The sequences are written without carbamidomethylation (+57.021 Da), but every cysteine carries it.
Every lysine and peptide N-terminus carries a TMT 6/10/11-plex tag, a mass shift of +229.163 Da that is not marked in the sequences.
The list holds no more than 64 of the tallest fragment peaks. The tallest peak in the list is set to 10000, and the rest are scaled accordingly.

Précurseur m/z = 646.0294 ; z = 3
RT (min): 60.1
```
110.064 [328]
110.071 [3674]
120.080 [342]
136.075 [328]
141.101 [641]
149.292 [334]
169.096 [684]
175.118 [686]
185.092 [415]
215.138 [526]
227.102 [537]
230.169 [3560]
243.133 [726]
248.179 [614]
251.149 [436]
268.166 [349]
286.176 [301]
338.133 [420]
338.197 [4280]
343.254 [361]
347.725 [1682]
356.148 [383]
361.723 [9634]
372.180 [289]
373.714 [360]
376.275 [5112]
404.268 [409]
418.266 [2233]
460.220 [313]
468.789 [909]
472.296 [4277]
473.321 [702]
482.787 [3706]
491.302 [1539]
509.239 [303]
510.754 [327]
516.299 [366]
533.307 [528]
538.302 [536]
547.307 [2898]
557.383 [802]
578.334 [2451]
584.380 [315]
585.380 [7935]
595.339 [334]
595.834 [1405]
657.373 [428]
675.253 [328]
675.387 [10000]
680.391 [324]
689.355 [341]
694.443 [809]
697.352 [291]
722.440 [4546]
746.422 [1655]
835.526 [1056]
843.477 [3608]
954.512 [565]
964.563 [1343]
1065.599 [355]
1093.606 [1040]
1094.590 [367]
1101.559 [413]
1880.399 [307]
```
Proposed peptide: IEIHLEEPAPSDK (confident)
Mods: only the fixed ones; Chemical formula: C81[13C]8H144N18[15N]2O27; Mass error: -2.8 ppm; Share of listed intensity explained: 87%; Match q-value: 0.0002; Protein match: Protein NPAT (Npat, Q8BMA5); Organism: Mus musculus
Assignments: y1 (376.275), y2 (491.302), y3 (578.334), y4 (675.387), y4(2+) (338.197), y5 (746.422), y5(2+) (373.714), y6 (843.477), y8 (1101.559), b1 (343.254), b2 (472.296), b3 (585.380), b4 (722.440), b4(2+) (361.723), b5 (835.526), b5(2+) (418.266), b6 (964.563), b6(2+) (482.787), b7 (1093.606), b7(2+) (547.307), b8(2+) (595.834), y4-H2O (657.373), y7-H2O (954.512), b7-H2O(2+) (538.302), a3 (557.383), a4 (694.443), int(PA-CO) (141.101), int(PA) (169.096), int(PS) (185.092), int(EI-CO) (215.138), int(EP) (227.102), int(EI) (243.133), int(IH) (251.149), imm(H) (110.071), whole tag (230.169)

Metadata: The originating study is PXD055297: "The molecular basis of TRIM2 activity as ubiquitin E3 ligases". Organisms in this study: Homo sapiens and Mus musculus. Enzyme: trypsin. Fragmentation technique: HCD.